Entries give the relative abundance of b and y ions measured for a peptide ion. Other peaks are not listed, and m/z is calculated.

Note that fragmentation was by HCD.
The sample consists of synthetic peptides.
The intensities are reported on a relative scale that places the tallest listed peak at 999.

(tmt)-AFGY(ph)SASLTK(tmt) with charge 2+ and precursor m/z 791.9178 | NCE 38
{301.207, 999} b1;{376.276, 639} y1;{448.276, 370} b2;
{477.323, 410} y2;{505.297, 190} b3;{590.407, 160} y3;
{677.440, 200} y4;{748.327, 110} b4;{748.477, 100} y5;
{835.359, 60} b5;{835.509, 130} y6;{906.396, 90} b6;
{993.428, 50} b7;{1078.538, 60} y7;{1106.512, 40} b8;
{1135.560, 100} y8;{1207.560, 20} b9;{1282.628, 100} y9

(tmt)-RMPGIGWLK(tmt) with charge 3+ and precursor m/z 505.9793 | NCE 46
{193.639, 360} b1^2+;{259.160, 20} b2^2+;{307.686, 50} b3^2+;
{336.197, 240} b4^2+;{376.276, 999} y1;{386.271, 320} b1;
{392.739, 40} b5^2+;{421.249, 150} b6^2+;{489.360, 779} y2;
{514.289, 40} b7^2+;{517.312, 40} b2;{614.365, 30} b3;
{671.386, 180} b4;{675.439, 80} y3;{732.461, 270} y4;
{784.470, 70} b5;{841.492, 200} b6;{1027.571, 50} b7

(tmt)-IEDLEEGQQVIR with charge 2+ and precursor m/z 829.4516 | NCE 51
{175.119, 460} y1;{288.203, 70} y2;{343.254, 210} b1;
{387.271, 40} y3;{472.297, 190} b2;{515.330, 110} y4;
{587.324, 999} b3;{700.408, 270} b4;{829.450, 220} y7;
{958.495, 50} y8;{1015.515, 20} b7;{1071.579, 10} y9

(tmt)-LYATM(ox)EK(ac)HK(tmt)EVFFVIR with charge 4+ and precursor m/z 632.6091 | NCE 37
{175.119, 340} y1;{288.203, 40} y2;{343.254, 180} b1;
{387.271, 80} y3;{468.617, 160} y9^3+;{506.318, 240} b2;
{525.319, 130} y10^3+;{534.340, 170} y4;{540.306, 110} b9^3+;
{568.333, 20} y11^3+;{577.355, 330} b3;{583.320, 220} b10^3+;
{616.343, 170} b11^3+;{617.345, 350} y12^3+;{631.326, 50} b8^2+;
{633.892, 899} y8^2+;{665.366, 120} b12^3+;{678.402, 270} b4;
{681.408, 470} y5;{702.422, 999} y9^2+;{714.388, 60} b13^3+;
{780.477, 220} y6;{787.474, 240} y10^2+;{825.438, 40} b5;
{851.996, 200} y11^2+;{909.519, 320} y7;{954.480, 90} b6;
{1124.586, 50} b7

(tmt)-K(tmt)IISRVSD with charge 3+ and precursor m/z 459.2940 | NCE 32
{134.045, 459} y1;{221.077, 999} y2;{294.218, 891} b1^2+;
{320.145, 27} y3;{350.760, 702} b2^2+;{407.302, 972} b3^2+;
{450.818, 621} b4^2+;{528.868, 54} b5^2+;{563.278, 243} y5;
{587.428, 54} b1;{676.362, 297} y6;{789.446, 351} y7

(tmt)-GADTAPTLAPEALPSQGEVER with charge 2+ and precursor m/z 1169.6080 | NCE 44
{175.119, 200} y1;{287.192, 150} b1;{304.162, 30} y2;
{358.229, 130} b2;{403.230, 80} y3;{473.256, 999} b3;
{532.273, 20} y4;{574.303, 370} b4;{589.294, 50} y5;
{645.341, 290} b5;{717.353, 20} y6;{742.393, 40} b6;
{804.385, 20} y7;{843.441, 110} b7;{901.437, 120} y8;
{956.525, 60} b8;{1014.521, 30} y9;{1027.562, 40} b9;
{1085.559, 80} y10;{1311.654, 80} y12;{1382.691, 30} y13;
{1495.775, 10} y14;{1693.875, 20} y16

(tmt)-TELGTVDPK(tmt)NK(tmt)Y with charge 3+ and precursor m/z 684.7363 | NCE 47
{331.218, 410} b1;{460.260, 999} b2;{539.339, 200} y2;
{554.350, 430} y5^2+;{573.345, 330} b3;{630.366, 380} b4;
{653.382, 270} y3;{731.414, 360} b5;{830.482, 110} b6;
{945.509, 509} b7;{1107.693, 130} y5

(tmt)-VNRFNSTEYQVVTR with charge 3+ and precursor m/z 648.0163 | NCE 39
{175.119, 839} y1;{276.167, 210} y2;{300.195, 220} b3^2+;
{329.239, 190} b1;{373.729, 20} b4^2+;{375.235, 230} y3;
{430.751, 100} b5^2+;{443.282, 120} b2;{474.303, 270} y4;
{498.261, 30} y8^2+;{524.790, 100} b7^2+;{589.312, 959} b8^2+;
{599.383, 20} b3;{602.362, 290} y5;{670.843, 519} b9^2+;
{672.333, 30} y11^2+;{734.873, 999} b10^2+;{746.451, 20} b4;
{765.425, 430} y6;{784.407, 230} b11^2+;{807.405, 50} y13^2+;
{833.941, 40} b12^2+;{884.465, 100} b13^2+;{894.468, 589} y7;
{995.516, 100} y8;{1082.548, 100} y9;{1177.616, 50} b8;
{1196.591, 40} y10;{1340.680, 20} b9;{1343.659, 30} y11

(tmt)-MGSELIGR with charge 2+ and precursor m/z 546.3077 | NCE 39
{175.119, 569} y1;{232.140, 150} y2;{345.224, 70} y3;
{361.211, 190} b1;{418.232, 80} b2;{458.309, 330} y4;
{505.264, 140} b3;{587.351, 30} y5;{634.307, 999} b4;
{674.383, 50} y6;{731.405, 300} y7;{747.391, 799} b5;
{860.475, 170} b6

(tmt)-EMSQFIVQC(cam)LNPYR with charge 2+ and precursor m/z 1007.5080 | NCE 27
{175.119, 470} y1;{359.213, 999} b1;{435.235, 669} y3;
{490.253, 589} b2;{549.278, 320} y4;{577.285, 470} b3;
{662.362, 130} y5;{705.344, 629} b4;{822.393, 260} y6;
{852.412, 440} b5;{950.451, 330} y7;{965.496, 539} b6;
{1049.520, 370} y8;{1064.565, 340} b7;{1162.604, 190} y9;
{1309.672, 120} y10

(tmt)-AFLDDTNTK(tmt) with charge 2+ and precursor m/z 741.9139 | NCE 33
{301.207, 729} b1;{376.276, 400} y1;{448.276, 609} b2;
{477.323, 290} y2;{561.360, 320} b3;{591.366, 230} y3;
{676.387, 919} b4;{692.414, 949} y4;{791.414, 999} b5;
{807.441, 729} y5;{892.461, 120} b6;{922.468, 430} y6;
{1006.504, 210} b7;{1035.552, 340} y7;{1107.552, 130} b8;
{1182.620, 470} y8

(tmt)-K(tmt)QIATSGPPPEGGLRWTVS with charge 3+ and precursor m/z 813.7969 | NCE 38
{205.118, 10} y2;{294.218, 100} b1^2+;{358.247, 330} b2^2+;
{414.789, 350} b3^2+;{450.308, 420} b4^2+;{500.831, 370} b5^2+;
{544.347, 440} b6^2+;{551.288, 70} y10^2+;{572.858, 999} b7^2+;
{587.428, 130} b1;{599.814, 240} y11^2+;{621.385, 130} b8^2+;
{648.346, 90} y5;{669.911, 40} b9^2+;{715.487, 110} b2;
{761.430, 20} y6;{782.959, 40} b11^2+;{811.469, 20} b12^2+;
{818.452, 20} y7;{828.571, 90} b3;{839.980, 30} b13^2+;
{875.473, 200} y8;{896.522, 20} b14^2+;{899.608, 80} b4;
{1000.656, 70} b5;{1004.516, 60} y9;{1087.688, 80} b6;
{1101.569, 350} y10;{1144.709, 190} b7;{1198.621, 410} y11;
{1295.674, 100} y12;{1352.696, 70} y13;{1439.728, 40} y14;
{1540.775, 40} y15;{1611.812, 20} y16